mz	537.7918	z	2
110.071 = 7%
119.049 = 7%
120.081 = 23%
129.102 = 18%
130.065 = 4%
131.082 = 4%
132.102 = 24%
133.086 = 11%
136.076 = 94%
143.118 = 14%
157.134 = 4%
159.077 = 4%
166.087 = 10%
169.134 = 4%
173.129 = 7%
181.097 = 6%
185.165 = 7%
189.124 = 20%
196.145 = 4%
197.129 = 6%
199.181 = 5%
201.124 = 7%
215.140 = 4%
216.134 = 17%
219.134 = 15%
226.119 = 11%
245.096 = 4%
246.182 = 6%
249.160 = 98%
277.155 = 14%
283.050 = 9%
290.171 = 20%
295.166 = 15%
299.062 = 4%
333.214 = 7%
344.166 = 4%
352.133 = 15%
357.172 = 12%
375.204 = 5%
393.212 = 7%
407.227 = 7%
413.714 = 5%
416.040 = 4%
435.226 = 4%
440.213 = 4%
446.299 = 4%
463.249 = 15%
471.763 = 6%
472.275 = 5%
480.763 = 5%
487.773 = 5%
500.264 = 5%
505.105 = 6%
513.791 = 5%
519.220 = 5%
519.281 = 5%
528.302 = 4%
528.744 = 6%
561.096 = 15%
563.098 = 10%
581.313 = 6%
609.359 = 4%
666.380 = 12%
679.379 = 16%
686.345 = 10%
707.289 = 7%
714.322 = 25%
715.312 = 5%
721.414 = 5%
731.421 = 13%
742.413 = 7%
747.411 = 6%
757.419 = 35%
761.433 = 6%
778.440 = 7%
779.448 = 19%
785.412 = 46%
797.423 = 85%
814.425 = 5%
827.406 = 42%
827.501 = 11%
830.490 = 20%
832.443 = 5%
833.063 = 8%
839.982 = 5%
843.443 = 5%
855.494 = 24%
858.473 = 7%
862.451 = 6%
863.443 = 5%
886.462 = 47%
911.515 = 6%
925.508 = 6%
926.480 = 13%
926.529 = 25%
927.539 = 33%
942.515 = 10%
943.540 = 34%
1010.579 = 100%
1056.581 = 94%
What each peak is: 132.102 (y1), 189.124 (y2), 290.171 (y3), 731.421 (y6), 830.490 (y7), 927.539 (y8), 245.096 (b2), 344.166 (b3), 500.264 (b4), 686.345 (b5), 785.412 (b6), 393.212 (b6++), 886.462 (b7), 181.097 (b2-CH4SO), 721.414 (b6-CH4SO), 435.226 (b7-NH3++), 757.419 (a6)
Suggested sequence: M(+15.99)PVRWVTGL 0.99
Modified residues: oxidation on M1
Elemental formula: C49H79N13O12S
Intensity explained: 20%
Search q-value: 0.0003
Observed mass: 1073.569 Da
Order not fixed by the main ion series: none

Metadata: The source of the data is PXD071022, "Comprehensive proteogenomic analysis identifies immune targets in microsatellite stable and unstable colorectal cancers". The sample was taken from Homo sapiens. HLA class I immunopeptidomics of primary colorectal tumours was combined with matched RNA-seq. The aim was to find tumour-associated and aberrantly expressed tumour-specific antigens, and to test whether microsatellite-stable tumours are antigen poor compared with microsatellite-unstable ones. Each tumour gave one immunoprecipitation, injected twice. Experimental condition: material: primary tumor tissue (rectum); clinical group: rectum adenocarcinoma; extract: HLA class I peptides (W6/32 immunoprecipitation). No enzymatic digestion preceded the measurement of these peptides. Spectrometer: Orbitrap Ascend.